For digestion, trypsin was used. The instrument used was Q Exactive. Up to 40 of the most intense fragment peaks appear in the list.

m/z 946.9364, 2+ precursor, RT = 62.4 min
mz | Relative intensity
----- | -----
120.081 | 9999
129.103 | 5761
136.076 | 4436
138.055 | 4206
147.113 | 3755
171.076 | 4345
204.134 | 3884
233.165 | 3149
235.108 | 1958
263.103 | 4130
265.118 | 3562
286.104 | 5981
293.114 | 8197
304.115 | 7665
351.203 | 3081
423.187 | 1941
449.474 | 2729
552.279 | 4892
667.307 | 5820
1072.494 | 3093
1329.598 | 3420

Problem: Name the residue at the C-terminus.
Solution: K, lysine.

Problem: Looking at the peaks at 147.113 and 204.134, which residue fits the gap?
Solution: The spacing comes out at 57.021. That corresponds to glycine (G), residue mass 57.021.

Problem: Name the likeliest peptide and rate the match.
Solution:
#1 STDFLEQEYLDSGGFGK	99%

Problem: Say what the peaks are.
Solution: 120.081 imm F, 293.114 internal EY, 304.115 b3, 286.104 b3-H2O, 667.307 y7, 129.103 y1-H2O, 552.279 y6, 136.076 imm Y, 171.076 b2-H2O, 263.103 internal DF, 204.134 y2, 147.113 y1, 265.118 internal EY-CO, 1329.598 y12, 1072.494 y10, 351.203 y3, 235.108 internal DF-CO

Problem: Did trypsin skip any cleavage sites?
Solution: There are none.

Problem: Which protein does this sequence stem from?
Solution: Receptor-interacting serine/threonine-protein kinase 1 (RIPK1, F6RUM0), residues 14 to 30.